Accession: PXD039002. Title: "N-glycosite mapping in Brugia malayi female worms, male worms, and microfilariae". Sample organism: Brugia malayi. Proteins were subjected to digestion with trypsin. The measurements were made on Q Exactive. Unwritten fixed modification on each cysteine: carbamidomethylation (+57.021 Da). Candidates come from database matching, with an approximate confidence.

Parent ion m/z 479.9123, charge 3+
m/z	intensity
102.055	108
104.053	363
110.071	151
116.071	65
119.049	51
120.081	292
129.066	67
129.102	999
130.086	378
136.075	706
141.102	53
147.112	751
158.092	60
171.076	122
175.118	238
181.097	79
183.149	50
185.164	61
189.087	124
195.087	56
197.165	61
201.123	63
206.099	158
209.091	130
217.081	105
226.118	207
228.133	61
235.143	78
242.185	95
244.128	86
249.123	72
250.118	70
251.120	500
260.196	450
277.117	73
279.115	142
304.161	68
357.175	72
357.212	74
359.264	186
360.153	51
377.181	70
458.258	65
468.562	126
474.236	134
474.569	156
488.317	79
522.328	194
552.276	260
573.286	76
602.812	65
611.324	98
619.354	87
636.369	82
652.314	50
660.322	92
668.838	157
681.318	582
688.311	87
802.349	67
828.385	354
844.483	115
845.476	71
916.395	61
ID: TDKIDDNNYVLK
Estimated confidence: 99%
Also possible: none
Theoretical neutral mass: 1436.7147 Da
Precursor mass error: +0.2 ppm
Intensity explained: 49%
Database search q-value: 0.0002
Fragment ions: y1-H2O at 129.102, y1-NH3 at 130.086, Y immonium at 136.075, y1 at 147.112, a2 at 189.087, b2 at 217.081, y2-H2O at 242.185, y2 at 260.196, internal DKI at 357.212, y3 at 359.264, internal NYV at 377.181, b4 at 458.258, prec-NH3^3 at 474.236, prec-NH3^3 M+1 at 474.569, y4 at 522.328, b5 at 573.286, y10-NH3^2 at 602.812, y10^2 at 611.324, y5 at 636.369, y11-NH3^2 at 660.322, y11^2 at 668.838, b6 at 688.311, b7 at 802.349, b8 at 916.395